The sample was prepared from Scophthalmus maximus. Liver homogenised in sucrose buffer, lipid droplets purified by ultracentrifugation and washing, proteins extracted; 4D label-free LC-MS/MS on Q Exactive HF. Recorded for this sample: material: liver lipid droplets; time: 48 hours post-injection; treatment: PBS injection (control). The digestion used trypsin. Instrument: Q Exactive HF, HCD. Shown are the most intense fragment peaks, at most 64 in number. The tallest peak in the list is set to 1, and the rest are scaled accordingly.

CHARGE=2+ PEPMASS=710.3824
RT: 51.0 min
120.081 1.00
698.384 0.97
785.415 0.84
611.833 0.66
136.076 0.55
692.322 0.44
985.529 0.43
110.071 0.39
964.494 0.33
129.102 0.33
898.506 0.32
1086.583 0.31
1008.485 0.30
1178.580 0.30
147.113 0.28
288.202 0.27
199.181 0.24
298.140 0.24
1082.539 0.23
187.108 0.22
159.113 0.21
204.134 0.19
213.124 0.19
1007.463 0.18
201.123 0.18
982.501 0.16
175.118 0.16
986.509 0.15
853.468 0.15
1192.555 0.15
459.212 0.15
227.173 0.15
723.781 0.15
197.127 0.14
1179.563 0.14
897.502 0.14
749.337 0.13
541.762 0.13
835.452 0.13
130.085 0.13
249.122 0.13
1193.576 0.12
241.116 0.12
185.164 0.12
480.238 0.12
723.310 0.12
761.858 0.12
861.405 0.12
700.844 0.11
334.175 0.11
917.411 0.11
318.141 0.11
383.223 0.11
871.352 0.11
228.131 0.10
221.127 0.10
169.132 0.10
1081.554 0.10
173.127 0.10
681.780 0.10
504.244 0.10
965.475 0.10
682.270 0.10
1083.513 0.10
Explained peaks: 175.12 y(1) +R | 288.20 y(2) +L | 698.38 y(6) | 785.42 y(7) +S | 898.51 y(8) +L | 985.53 y(9) +S | 1086.58 y(10) +T | 187.11 b(2) +SV | 334.18 b(3) +F | 504.24 b(5)-H2O | 159.11 a(2) | 120.08 immonium F
Best match: SVFTSLSPPTDLR 90%
Mods: none
Formula: C63H102N16O21
Precursor mass error: +6.8 ppm
Explained intensity: 34%
Backbone bonds with an ion: 8 of 12
Stretches of unproven order: S1-V2, P8-D11